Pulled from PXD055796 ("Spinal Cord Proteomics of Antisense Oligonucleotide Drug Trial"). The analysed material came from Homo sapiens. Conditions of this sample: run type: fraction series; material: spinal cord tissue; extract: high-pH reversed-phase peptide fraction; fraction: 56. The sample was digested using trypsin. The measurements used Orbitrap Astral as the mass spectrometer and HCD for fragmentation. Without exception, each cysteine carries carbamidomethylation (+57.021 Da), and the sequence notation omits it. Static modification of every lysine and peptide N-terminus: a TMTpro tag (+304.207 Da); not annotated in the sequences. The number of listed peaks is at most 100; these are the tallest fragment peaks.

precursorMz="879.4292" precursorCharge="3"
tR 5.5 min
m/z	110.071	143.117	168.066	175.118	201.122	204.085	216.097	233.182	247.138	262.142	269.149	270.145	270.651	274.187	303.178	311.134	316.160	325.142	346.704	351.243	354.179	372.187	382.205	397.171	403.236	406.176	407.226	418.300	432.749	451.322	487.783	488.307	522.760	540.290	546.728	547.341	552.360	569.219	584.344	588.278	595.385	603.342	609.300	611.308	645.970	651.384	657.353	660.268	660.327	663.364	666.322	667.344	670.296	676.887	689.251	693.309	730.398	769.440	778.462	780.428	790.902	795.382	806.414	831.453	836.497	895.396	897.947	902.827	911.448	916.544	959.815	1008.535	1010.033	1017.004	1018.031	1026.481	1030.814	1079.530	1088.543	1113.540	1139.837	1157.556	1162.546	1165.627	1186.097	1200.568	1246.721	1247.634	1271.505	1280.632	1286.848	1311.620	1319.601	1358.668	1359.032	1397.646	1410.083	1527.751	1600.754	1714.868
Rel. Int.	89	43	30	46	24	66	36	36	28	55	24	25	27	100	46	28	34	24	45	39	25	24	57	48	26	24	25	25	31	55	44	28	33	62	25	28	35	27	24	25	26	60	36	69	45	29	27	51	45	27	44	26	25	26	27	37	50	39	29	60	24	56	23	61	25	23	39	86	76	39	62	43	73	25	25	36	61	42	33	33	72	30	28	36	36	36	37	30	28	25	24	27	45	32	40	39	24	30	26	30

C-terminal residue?
R, arginine.

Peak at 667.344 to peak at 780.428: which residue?
A gap of 113.084 fits leucine or isoleucine (L/I), residue mass 113.084.

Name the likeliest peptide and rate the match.
M[Oxidation]SQIDISSGSGLNDGQWHEVR (firm, 99%)

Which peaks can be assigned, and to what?
| m/z | ion |
|---|---|
| 175.12 | y1 |
| 274.19 | y2 |
| 403.24 | y3 |
| 540.29 | y4 |
| 270.65 | y4(2+) |
| 911.45 | y7 |
| 1026.48 | y8 |
| 1397.65 | y12 |
| 667.34 | b3 |
| 780.43 | b4 |
| 1008.54 | b6 |
| 603.34 | b3-CH4SO |
| 831.45 | b5-CH4SO |
| 110.07 | imm(H) |